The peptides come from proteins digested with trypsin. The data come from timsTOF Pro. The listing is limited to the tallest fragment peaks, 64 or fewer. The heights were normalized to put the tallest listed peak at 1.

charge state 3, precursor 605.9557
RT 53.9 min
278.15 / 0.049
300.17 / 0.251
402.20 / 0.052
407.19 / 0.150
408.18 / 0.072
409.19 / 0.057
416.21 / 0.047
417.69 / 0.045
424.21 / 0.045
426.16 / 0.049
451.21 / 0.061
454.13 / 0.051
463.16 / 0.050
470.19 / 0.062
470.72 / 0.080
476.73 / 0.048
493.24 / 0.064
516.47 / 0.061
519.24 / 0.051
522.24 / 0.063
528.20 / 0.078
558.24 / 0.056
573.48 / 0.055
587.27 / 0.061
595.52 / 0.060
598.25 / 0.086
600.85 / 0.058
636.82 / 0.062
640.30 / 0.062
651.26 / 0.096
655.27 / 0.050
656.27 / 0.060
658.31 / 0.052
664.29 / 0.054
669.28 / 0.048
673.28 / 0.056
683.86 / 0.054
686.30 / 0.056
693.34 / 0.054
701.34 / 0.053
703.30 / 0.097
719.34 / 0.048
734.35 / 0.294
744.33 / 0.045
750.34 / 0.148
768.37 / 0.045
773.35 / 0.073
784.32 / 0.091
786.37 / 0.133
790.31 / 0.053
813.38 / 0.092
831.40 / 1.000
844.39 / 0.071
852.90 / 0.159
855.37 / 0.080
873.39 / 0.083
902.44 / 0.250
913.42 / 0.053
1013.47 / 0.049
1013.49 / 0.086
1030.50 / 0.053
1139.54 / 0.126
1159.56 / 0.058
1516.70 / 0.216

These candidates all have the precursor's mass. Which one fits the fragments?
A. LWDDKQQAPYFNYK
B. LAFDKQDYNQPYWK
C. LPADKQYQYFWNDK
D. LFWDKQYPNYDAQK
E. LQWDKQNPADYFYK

Candidate A: LWDDKQQAPYFNYK. Totals of matched b and y ions: 12 for A, 0 for B, 0 for C, 0 for D and 0 for E.

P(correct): 99%
Peak identities: 424.21 [y3]; 734.35 [y5]; 831.40 [y6]; 416.21 [y6²⁺]; 902.44 [y7]; 1030.50 [y8]; 701.34 [y11²⁺]; 1516.70 [y12]; 300.17 [b2]; 658.31 [b5]; 786.37 [b6]; 493.24 [b8²⁺]; 407.19 [y3-NH3]; 1013.47 [y8-NH3]; 750.34 [y12-NH3²⁺]; 640.30 [b5-H2O]; 768.37 [b6-H2O]